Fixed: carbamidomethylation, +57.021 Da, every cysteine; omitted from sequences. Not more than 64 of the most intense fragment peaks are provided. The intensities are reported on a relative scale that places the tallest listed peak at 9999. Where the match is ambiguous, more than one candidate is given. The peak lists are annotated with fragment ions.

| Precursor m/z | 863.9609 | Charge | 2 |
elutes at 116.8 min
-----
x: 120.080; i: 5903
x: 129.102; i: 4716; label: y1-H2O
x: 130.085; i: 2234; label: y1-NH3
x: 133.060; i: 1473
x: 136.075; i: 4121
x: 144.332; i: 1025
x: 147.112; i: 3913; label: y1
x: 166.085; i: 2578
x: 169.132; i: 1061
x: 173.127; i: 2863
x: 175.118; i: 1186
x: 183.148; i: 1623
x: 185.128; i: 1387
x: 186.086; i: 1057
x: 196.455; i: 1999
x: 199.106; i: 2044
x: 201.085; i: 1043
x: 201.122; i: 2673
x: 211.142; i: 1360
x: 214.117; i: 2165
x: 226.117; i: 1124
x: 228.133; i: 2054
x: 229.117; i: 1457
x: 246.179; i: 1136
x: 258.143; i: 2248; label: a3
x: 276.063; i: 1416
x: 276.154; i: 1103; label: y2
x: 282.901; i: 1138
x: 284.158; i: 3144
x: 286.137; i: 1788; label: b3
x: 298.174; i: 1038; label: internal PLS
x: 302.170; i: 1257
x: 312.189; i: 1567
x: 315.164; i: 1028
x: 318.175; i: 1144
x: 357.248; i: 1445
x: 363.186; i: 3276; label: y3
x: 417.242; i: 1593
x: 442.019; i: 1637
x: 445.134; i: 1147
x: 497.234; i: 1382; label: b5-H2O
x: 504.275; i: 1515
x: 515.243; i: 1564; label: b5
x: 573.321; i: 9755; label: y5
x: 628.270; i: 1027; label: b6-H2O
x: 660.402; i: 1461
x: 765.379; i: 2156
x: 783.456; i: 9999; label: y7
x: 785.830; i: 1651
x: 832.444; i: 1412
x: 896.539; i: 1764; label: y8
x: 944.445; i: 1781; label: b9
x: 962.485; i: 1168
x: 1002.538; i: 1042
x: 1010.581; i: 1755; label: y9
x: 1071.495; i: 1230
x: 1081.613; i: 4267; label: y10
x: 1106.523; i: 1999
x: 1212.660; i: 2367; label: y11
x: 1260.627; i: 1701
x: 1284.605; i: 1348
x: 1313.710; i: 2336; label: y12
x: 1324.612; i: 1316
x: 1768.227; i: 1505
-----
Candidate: ADVQTMANIPLPLSEK
Conf.: highly likely
Modified residues: none
Elemental formula: C75H127N19O25S
Precursor error: +5.9 ppm
Bond coverage: 11 of 15
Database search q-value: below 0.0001
Precursor neutral mass: 1725.907 Da

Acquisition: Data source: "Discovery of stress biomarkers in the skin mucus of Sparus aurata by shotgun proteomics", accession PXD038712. The sample was obtained from Sparus aurata. Experimental condition: material: skin mucus; treatment: repeated net-handling. Digestion was done with trypsin. Acquisition was done on Q Exactive.